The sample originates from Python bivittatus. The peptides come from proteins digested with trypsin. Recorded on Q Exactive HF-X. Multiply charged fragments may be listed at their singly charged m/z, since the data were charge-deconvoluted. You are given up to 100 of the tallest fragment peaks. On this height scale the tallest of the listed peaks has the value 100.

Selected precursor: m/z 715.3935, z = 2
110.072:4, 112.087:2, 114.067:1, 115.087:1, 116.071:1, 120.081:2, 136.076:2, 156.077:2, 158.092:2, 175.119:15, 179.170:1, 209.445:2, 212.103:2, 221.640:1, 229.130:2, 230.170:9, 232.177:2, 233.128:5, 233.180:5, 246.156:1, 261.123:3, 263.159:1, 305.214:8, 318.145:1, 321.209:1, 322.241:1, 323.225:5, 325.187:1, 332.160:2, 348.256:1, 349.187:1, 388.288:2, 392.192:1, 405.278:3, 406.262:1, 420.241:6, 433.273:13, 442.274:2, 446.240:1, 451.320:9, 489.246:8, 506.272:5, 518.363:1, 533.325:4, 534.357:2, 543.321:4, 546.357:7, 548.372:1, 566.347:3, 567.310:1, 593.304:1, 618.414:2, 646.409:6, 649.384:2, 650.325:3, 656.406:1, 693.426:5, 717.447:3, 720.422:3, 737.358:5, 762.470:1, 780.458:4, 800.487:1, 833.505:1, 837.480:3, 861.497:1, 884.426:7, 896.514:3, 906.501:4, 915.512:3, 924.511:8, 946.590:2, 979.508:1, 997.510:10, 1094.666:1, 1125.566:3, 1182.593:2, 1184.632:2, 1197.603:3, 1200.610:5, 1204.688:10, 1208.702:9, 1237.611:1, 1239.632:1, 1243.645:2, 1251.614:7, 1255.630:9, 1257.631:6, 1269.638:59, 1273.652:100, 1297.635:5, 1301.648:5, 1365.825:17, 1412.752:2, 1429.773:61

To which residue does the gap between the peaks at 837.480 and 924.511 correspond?
The gap amounts to 87.031; the matching residue is serine (S) at residue mass 87.032.

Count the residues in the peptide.
10 residues.

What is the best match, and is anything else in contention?
1. [TMTpro]-QLFSGSPYAR	near certain

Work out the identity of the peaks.
175.119 -> y1; 246.156 -> y2; 506.272 -> y4; 593.304 -> y5; 650.325 -> y6; 737.358 -> y7; 884.426 -> y8; 997.510 -> y9; 433.273 -> b1; 546.357 -> b2; 693.426 -> b3; 780.458 -> b4; 837.480 -> b5; 924.511 -> b6; 1184.632 -> b8; 158.092 -> y1-NH3; 229.130 -> y2-NH3; 392.192 -> y3-NH3; 489.246 -> y4-NH3; 979.508 -> y9-H2O; 906.501 -> b6-H2O; 405.278 -> a1; 518.363 -> a2; 896.514 -> a6; 1429.773 -> parent; 332.160 -> internal PYA; 112.087 -> R-NH3 immonium; 120.081 -> F immonium; 136.076 -> Y immonium; 305.214 -> cleaved tag

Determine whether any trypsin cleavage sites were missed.
No.

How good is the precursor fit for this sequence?
From the calculated m/z, 715.3916, an error of +2.7 ppm follows.